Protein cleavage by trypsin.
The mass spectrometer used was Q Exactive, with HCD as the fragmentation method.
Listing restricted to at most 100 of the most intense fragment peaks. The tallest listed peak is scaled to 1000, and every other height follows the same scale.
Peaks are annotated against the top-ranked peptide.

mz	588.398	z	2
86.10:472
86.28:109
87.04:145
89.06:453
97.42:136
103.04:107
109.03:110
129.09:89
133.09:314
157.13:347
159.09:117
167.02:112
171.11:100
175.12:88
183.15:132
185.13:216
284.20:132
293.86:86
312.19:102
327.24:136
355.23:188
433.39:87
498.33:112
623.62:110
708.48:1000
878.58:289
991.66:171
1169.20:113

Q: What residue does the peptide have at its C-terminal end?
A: R, arginine.

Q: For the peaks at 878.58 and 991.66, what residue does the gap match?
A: The spacing comes out at 113.08. That corresponds to leucine or isoleucine (L/I), residue mass 113.08.

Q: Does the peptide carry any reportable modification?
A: None.

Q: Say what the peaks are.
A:
86.10: Imm-L/I
157.13: a_2
171.11: int. LG
175.12: y_1
185.13: b_2
284.20: int. ILG
327.24: a_4
355.23: b_4
498.33: y_4
708.48: y_6
878.58: y_8
991.66: y_9

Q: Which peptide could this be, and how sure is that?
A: AILGLPIPLIR, 0.99

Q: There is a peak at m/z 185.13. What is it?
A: Ion b_2 is the peak at m/z 185.13: the first 2 residues (AI), charge 1+.